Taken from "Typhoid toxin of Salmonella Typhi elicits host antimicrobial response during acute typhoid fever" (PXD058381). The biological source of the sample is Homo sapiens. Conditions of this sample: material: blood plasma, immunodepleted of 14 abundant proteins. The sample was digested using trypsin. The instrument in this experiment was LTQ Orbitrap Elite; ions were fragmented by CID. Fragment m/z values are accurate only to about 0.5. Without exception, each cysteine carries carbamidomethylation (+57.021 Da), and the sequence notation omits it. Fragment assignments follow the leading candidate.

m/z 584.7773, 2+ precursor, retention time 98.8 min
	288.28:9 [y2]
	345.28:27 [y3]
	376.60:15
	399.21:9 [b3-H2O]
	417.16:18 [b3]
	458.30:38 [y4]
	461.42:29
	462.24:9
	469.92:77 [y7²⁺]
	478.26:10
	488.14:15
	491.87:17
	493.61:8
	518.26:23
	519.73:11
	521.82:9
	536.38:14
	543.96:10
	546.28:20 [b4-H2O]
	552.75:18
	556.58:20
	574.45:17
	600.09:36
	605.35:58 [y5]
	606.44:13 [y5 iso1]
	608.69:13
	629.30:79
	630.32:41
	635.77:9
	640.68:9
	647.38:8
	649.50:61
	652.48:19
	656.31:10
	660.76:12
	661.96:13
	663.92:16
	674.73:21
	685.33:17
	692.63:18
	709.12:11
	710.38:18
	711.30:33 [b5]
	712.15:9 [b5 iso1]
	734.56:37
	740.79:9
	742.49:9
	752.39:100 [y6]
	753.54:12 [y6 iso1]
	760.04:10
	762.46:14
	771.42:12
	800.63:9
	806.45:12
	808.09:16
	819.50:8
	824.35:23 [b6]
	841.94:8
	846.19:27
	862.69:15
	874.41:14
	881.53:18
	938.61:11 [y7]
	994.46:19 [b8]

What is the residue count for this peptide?
Peptide length = 9 residues.

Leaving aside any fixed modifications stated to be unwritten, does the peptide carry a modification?
Yes, list oxidation on M5.

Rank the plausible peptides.
DDWFM[Oxidation]LGLR
P(correct): 0.99

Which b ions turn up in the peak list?
b3, b5, b6 and b8.

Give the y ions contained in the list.
y2, y3, y4, y5, y6 and y7.

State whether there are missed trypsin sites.
No, none.

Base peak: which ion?
The annotation at m/z 752.39 is y6, which stands for the last 6 residues (FMLGLR), charge 1+.